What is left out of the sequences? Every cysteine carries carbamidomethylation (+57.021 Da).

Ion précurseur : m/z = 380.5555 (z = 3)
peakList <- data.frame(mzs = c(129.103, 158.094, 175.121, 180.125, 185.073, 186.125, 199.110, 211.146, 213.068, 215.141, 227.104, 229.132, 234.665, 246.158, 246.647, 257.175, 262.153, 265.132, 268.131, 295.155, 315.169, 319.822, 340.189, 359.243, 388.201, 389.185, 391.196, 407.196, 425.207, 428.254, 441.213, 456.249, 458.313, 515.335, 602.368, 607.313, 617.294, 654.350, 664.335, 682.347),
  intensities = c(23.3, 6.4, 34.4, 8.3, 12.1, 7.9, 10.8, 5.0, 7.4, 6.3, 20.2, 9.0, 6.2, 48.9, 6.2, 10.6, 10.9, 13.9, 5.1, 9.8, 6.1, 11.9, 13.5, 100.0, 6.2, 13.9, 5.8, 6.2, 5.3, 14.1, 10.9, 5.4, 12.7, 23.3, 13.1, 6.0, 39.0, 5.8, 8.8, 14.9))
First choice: LPEPTSGVIAR
P(correct): 0.99
Matched intensity: 59% | Backbone bonds with an ion: 8 of 10 | From protein: Thyroid peroxidase (TPO, P07202) | Protein positions: 79-89 | Organism: Homo sapiens | Measured neutral mass: 1138.645 Da | Residues whose order the peaks leave open: L1-P2, P4-T5
Peak labels: 158.094 y1-NH3; 175.121 y1; 180.125 y3²⁺; 199.110 int. PT; 211.146 b2; 227.104 int. PE; 229.132 y2-NH3; 246.158 y2; 340.189 b3; 359.243 y3; 425.207 int. PEPT; 458.313 y4; 515.335 y5; 602.368 y6; 607.313 b6-H2O; 654.350 a7; 664.335 b7-H2O; 682.347 b7

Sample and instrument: Sample source (organism): Homo sapiens. The sample was digested using trypsin. Fragmented by HCD.